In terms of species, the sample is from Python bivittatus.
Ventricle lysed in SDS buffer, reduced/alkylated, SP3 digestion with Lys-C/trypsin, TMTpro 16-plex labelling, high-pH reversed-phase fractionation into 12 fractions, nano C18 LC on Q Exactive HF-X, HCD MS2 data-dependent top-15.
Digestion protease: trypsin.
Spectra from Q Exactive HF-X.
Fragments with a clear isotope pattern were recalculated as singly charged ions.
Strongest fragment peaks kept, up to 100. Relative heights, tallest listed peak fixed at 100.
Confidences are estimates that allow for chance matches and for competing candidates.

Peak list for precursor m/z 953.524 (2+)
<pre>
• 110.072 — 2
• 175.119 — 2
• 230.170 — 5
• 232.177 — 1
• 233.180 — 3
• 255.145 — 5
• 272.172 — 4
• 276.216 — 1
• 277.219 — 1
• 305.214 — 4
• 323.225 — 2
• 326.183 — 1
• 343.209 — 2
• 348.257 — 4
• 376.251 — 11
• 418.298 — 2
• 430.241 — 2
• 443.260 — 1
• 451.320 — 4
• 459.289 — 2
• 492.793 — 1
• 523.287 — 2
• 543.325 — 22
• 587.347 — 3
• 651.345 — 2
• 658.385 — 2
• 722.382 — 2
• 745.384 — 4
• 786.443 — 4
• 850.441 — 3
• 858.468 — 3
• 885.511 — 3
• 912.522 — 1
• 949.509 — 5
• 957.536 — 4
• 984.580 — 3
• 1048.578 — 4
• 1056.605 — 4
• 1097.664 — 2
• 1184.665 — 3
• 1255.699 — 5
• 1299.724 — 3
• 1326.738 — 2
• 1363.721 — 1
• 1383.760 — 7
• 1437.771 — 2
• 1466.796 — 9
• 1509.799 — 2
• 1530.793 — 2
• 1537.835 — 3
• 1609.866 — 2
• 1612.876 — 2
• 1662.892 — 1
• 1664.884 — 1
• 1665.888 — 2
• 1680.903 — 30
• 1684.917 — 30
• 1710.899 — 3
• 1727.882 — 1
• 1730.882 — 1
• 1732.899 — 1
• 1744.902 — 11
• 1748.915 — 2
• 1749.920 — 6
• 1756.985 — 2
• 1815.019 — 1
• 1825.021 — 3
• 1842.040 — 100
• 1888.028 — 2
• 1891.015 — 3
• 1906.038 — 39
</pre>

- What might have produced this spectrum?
  (+304.21)-AM(+15.99)GAAQVVISDLSAPR - 99%

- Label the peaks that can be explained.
  - 1906.038: p
- 543.325: y5
- 376.251: b1
- 1466.796: y15-CH4SO
- 1383.760: y14
- 255.145: y2-NH3
- 949.509: b7
- 1255.699: y12
- 957.536: y9
- 305.214: whole tag
- 1048.578: b8
- 1056.605: y10
- 272.172: y2
- 348.257: a1
- 745.384: y7
- 786.443: b6-CH4SO
- 984.580: b8-CH4SO
- 858.468: y8
- 885.511: b7-CH4SO
- 1184.665: y11
- 587.347: b4-CH4SO
- 1299.724: b11-CH4SO
- 850.441: b6
- 459.289: b2-CH4SO
- 651.345: b4
- 175.119: y1
- 1326.738: y13
- 1097.664: b9-CH4SO
- 658.385: b5-CH4SO
- 722.382: b5
- 1530.793: y15
- 430.241: y4
- 523.287: b2
- 343.209: y3
- 1363.721: b11
- 326.183: y3-NH3

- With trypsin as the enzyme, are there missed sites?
  The peptide contains none.

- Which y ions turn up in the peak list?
  y1, y2, y3, y4, y5, y7, y8, y9, y10, y11, y12, y13, y14 and y15.

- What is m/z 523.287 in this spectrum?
  Ion: b2. m/z: 523.287. Corresponds to the first 2 residues (AM), charge 1+.

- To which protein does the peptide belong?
  Sorbitol dehydrogenase (SORD, A0A9F5MXA2), residues 202 to 217.